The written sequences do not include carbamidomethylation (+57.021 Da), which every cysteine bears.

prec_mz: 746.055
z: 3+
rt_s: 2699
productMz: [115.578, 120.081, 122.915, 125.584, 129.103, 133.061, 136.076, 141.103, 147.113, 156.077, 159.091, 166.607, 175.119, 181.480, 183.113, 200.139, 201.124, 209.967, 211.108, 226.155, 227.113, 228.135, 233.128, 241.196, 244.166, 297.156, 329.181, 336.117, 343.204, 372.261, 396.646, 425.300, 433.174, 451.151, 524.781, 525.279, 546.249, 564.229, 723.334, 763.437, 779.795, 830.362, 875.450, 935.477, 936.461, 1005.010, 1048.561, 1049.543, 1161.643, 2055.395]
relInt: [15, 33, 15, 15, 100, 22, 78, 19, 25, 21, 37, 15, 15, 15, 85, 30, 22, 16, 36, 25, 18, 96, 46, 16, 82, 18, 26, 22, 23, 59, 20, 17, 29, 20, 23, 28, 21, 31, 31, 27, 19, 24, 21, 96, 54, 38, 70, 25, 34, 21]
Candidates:
* INPYGDLNSTIIGDDYIKPK	90%
Modified residues: none | Share of listed intensity explained: 53% | Bonds covered: 8 of 19 | Precursor neutral mass: 2235.143 Da
Labelled peaks:
147.113 → y_1
244.166 → y_2
372.261 → y_3
763.437 → y_6
935.477 → y_8
1048.561 → y_9
524.781 → y_9 2+
1161.643 → y_10
1005.010 → y_18 2+
228.135 → b_2
129.103 → y_1-H2O
226.155 → y_2-H2O
211.108 → b_2-NH3
200.139 → a_2
336.117 → internal YGD
433.174 → internal PYGD
136.076 → imm Y
525.279 → y_9 2+ isotope

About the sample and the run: The protein sample was treated with trypsin for digestion. MS/MS on Q Exactive HF, fragmentation by HCD.